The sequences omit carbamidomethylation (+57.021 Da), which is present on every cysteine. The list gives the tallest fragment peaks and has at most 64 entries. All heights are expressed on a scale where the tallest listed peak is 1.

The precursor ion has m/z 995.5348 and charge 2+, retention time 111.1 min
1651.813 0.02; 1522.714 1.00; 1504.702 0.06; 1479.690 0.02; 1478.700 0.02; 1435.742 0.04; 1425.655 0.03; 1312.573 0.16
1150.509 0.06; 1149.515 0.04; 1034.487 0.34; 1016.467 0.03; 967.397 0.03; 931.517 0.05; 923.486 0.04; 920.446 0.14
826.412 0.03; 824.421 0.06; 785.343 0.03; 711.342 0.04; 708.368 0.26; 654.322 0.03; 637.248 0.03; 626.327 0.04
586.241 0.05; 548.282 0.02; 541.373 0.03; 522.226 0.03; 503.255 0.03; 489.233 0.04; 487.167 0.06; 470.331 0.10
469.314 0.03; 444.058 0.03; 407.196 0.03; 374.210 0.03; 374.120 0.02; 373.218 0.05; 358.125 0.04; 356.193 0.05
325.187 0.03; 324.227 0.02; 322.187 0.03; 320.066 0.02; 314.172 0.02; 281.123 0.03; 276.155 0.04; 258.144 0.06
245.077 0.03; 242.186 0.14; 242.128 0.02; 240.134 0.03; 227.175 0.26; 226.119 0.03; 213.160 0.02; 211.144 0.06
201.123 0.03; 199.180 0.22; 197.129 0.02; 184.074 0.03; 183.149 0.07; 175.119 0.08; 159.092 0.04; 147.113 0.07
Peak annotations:
175.119 → y1
373.218 → y3
708.368 → y6
920.446 → y8
1034.487 → y9
1149.515 → y10
1312.573 → y11
1425.655 → y12
1522.714 → y13
227.175 → b2
356.193 → y3-NH3
503.255 → y4-NH3
1504.702 → y13-H2O
199.180 → a2
183.149 → int PI-CO
211.144 → int PI
242.186 → int LK
374.210 → int PIY
489.233 → int PIYD
Proposed peptide: IILKPIYDNPDSTFPTR (99%)
Calculated mass: 1989.0571 Da | Mass error: -1.0 ppm | Intensity explained: 66% | Backbone bonds with an ion: 10 of 16 | Precursor neutral mass: 1989.055 Da | Residues the ladder does not order: L3-K4, P10-D11, S12-F14, P15-T16

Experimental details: The sample was sourced from Schistosoma mansoni. Sample details: material: male head; time: adult, 45 days after mouse infection; sex: male. Protein cleavage by trypsin.